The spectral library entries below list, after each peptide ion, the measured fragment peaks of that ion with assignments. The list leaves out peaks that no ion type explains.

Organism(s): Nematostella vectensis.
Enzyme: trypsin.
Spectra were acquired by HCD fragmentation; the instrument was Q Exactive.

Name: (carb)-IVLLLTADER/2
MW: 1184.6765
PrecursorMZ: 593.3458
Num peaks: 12
86.097 75 Imm-L/I
129.102 45 a1
157.097 47 b1
175.119 10 y1
256.166 100 b2
304.161 34 y2
369.249 66 b3
482.326 9 b4
591.270 11 y5
704.352 43 y6
817.439 34 y7
930.517 18 y8
Estimated confidence: fairly confident

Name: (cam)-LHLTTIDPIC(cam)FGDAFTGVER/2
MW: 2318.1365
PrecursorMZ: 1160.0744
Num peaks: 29
175.119 7 y1
251.150 8 internal-HL
280.177 13 a2
308.171 98 b2
421.255 41 b3
460.252 6 y4
504.293 7 b4-18
522.303 20 b4
561.304 8 y5
605.340 26 b5-18
623.351 9 b5
718.424 22 b6-18
736.437 5 b6
779.404 33 y7
833.449 4 b7-18
851.461 44 b7
951.453 8 y9
1061.608 4 b9
1075.021 8 y19^2+
1098.521 7 y10
1151.071 7 p-18^2+
1151.570 11 p-17^2+
1258.551 11 y11
1468.688 100 y13
1583.715 39 y14
1696.802 11 y15
1797.847 13 y16
1898.898 25 y17
2011.995 17 y18
Estimated confidence: fairly confident

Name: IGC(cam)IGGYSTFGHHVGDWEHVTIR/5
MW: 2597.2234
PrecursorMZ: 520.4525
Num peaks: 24
189.087 29 internal-ST
218.059 75 internal-GC(cam)
237.135 26 internal-HV
313.192 81 y5^2+
331.145 56 b3
389.251 77 y3
450.232 28 y11^3+
470.752 46 y7^2+
488.319 83 y4
495.917 28 y12^3+
514.923 28 y13^3+
515.257 37 y13^3+ 13C
556.779 51 y9^2+
558.272 33 b6
563.946 100 y14^3+
597.628 58 y15^3+
606.312 46 y10^2+
625.377 92 y5
626.639 94 y16^3+
674.838 76 y11^2+
771.877 33 y13^2+
845.415 38 y14^2+
1112.545 64 y9
1211.618 28 y10
Estimated confidence: confident